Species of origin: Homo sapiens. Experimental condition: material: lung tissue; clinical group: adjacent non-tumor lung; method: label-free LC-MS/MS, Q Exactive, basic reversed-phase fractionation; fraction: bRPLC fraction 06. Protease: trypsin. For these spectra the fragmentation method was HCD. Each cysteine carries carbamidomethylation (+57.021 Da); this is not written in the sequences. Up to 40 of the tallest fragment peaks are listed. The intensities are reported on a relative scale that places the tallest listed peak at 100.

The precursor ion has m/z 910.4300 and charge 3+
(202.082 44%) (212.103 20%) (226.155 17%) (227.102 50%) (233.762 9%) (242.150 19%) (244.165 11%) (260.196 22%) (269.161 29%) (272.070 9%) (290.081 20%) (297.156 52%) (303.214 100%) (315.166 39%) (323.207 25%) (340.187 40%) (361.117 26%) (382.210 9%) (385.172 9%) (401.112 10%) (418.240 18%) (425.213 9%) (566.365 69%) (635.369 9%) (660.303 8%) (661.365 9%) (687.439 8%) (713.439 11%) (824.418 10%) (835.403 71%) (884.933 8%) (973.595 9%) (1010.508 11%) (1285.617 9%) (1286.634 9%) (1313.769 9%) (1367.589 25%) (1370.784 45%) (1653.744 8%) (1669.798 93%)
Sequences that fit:
1. [+43.0058]-GTLQCEASAVPSAEFQWYKDDKR 90%
Modified residues: carbamylation on the N-terminus; Chemical formula: C118H177N33O40S; Calculated mass: 2728.2551 Da; Bond coverage: 9 of 22; Protein: Neurotrimin (NTM, Q9P121); Position in protein: 239-261; Taxon: Homo sapiens; Precursor neutral mass: 2728.268 Da
Peak labels:
| m/z | ion |
|---|---|
| 202.082 | b2 |
| 242.150 | LQ internal |
| 272.070 | CE-H2O internal |
| 290.081 | CE internal |
| 297.156 | b3-H2O |
| 303.214 | y2 |
| 315.166 | b3 |
| 361.117 | CEA internal |
| 385.172 | PSAE internal |
| 418.240 | y3 |
| 425.213 | b4-H2O |
| 660.303 | PSAEFQ internal |
| 661.365 | y5 |
| 824.418 | y6 |
| 835.403 | y13^2 |
| 884.933 | y14^2 |
| 1010.508 | y7 |
| 1669.798 | y13 |